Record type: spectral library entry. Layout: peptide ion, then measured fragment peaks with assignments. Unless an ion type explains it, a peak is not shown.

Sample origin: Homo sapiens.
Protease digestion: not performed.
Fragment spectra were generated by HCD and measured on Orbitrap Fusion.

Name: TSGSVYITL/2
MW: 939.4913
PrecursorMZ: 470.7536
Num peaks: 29
86.096 100 Imm-L/I
132.102 50 y(1)+
136.076 19 Imm-Y
145.060 3 int. SG
161.092 8 a(2)+
171.076 4 b(2)-H2O+
189.087 12 b(2)+
214.082 5 int. SGS-H2O
215.139 14 y(2)-H2O+
228.098 5 b(3)-H2O+
232.093 3 int. SGS
233.150 70 y(2)+
249.160 5 int. YI-CO
277.155 4 int. YI
315.131 13 b(4)-H2O+
346.234 4 y(3)+
378.203 4 int. YIT
404.215 4 a(5)+
414.199 12 b(5)-H2O+
432.210 9 b(5)+
461.749 10 precursor-H2O++
567.279 3 a(6)+
577.263 11 b(6)-H2O+
595.275 13 b(6)+
680.365 6 a(7)+
690.348 17 b(7)-H2O+
708.358 24 b(7)+
791.396 18 b(8)-H2O+
809.407 10 b(8)+
ID confidence: very high

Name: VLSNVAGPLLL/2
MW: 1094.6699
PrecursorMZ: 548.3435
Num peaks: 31
86.097 100 Imm-L/I
132.103 32 y(1)+
155.082 3 int. GP
183.150 3 int. PL-CO
185.166 9 a(2)+
202.084 5 int. SN
211.146 3 int. PL
213.161 8 b(2)+
245.188 18 y(2)+
268.167 3 int. GPL
301.153 4 int. SNV
339.204 2 int. AGPL
381.252 4 int. GPLL
414.238 5 b(4)+
455.326 4 y(4)+
485.313 3 a(5)+
512.348 13 y(5)+
513.308 12 b(5)+
567.319 4 b(6)-NH3+
583.386 13 y(6)+
584.345 9 b(6)+
624.340 7 b(7)-NH3+
641.367 8 b(7)+
721.391 2 b(8)-NH3+
738.416 2 b(8)+
823.509 3 a(9)+
833.495 2 b(9)-H2O+
834.482 7 b(9)-NH3+
851.503 35 b(9)+
947.567 3 b(10)-NH3+
964.590 19 b(10)+
ID confidence: very high

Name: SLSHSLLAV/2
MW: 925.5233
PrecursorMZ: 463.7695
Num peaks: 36
86.096 63 Imm-L/I
110.071 29 Imm-H
118.086 100 y(1)+
157.133 4 int. LA-CO
171.113 5 y(2)-H2O+
173.128 18 a(2)+
185.129 5 int. LA
189.123 62 y(2)+
197.103 6 int. SH-CO
199.180 4 int. LL-CO
201.123 9 b(2)+
207.088 4 int. SH-H2O
225.098 22 int. SH
227.176 4 int. LL
294.120 10 int. SHS-H2O
312.130 10 int. SHS
338.183 3 int. LSH
396.224 8 b(8)-H2O++
397.220 8 a(4)+
405.230 27 b(8)++
407.204 11 b(4)-H2O+
425.215 14 b(4)+
454.764 8 precursor-H2O++
484.251 5 a(5)+
494.236 18 b(5)-H2O+
512.247 23 b(5)+
597.337 8 a(6)+
607.320 29 b(6)-H2O+
625.330 32 b(6)+
710.419 6 a(7)+
720.404 13 b(7)-H2O+
726.414 7 y(7)+
738.414 69 b(7)+
781.455 3 a(8)+
791.440 8 b(8)-H2O+
809.451 89 b(8)+
ID confidence: very high

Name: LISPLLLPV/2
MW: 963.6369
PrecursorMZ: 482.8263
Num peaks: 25
86.096 32 Imm-L/I
118.086 4 y(1)+
173.128 4 int. IS-CO
183.149 3 int. PL-CO
197.129 3 y(2)-H2O+
199.181 5 a(2)+
201.124 2 int. IS
211.144 4 int. PL
215.139 100 y(2)+
227.176 6 b(2)+
280.166 1 int. ISP-H2O
298.177 1 int. ISP
310.213 5 y(3)-H2O+
328.223 14 y(3)+
340.260 2 int. LLL
411.261 5 b(4)+
423.297 4 y(4)-H2O+
441.307 10 y(4)+
524.345 5 b(5)+
554.392 10 y(5)+
637.429 7 b(6)+
651.444 4 y(6)+
720.467 1 y(7)-H2O+
732.502 2 b(7)-H2O+
750.512 20 b(7)+
ID confidence: very high

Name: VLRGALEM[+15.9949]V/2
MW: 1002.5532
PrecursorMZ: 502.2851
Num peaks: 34
84.044 8 Imm-E-H2O
86.096 54 Imm-L/I
102.055 12 Imm-E
118.086 13 y(1)+
157.134 26 int. AL-CO
185.128 11 int. AL
185.165 12 a(2)+
201.123 26 y(2)-CH4SO+
213.160 7 b(2)+
242.150 4 int. GAL
259.075 10 int. EM[+15.9949]-H2O
265.122 26 y(2)+
277.085 11 int. EM[+15.9949]
369.261 10 b(3)+
370.227 5 b(7)++
376.154 4 y(3)-H2O+
394.165 7 y(3)+
398.252 3 int. LRGA
426.282 3 b(4)+
443.745 59 b(8)++
469.325 15 a(5)+
470.285 53 precursor-CH4SO++
480.292 4 b(5)-NH3+
493.279 18 precursor-H2O++
497.319 23 b(5)+
582.409 37 a(6)+
610.404 46 b(6)+
711.451 33 a(7)+
739.446 100 b(7)+
791.408 9 y(7)+
822.483 6 b(8)-CH4SO+
840.492 11 y(8)-CH4SO+
886.480 25 b(8)+
904.491 4 y(8)+
ID confidence: very high

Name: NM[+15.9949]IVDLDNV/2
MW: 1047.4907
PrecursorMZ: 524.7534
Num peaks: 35
86.096 63 Imm-L/I
87.055 31 a(1)+
88.039 35 Imm-D
118.086 30 y(1)+
198.088 6 b(2)-CH4SO+
201.124 12 int. DL-CO
215.103 15 y(2)-NH3+
229.119 12 int. DL
230.077 10 int. DN
232.130 25 y(2)+
245.059 9 b(2)-NH3+
261.127 4 int. M[+15.9949]I
262.086 100 b(2)+
311.172 8 b(3)-CH4SO+
328.187 5 int. IVD
330.130 7 y(3)-NH3+
344.146 8 int. DLD
347.156 6 y(3)+
358.144 5 b(3)-NH3+
375.170 51 b(3)+
443.215 4 y(4)-NH3+
446.244 6 a(4)+
474.239 46 b(4)+
515.748 8 precursor-H2O++
516.241 35 precursor-NH3++
558.243 7 y(5)-NH3+
575.271 5 y(5)+
589.266 51 b(5)+
638.351 4 b(6)-CH4SO+
674.352 7 a(6)+
685.324 6 b(6)-NH3+
702.350 35 b(6)+
817.377 37 b(7)+
914.395 6 b(8)-NH3+
931.420 31 b(8)+
ID confidence: very high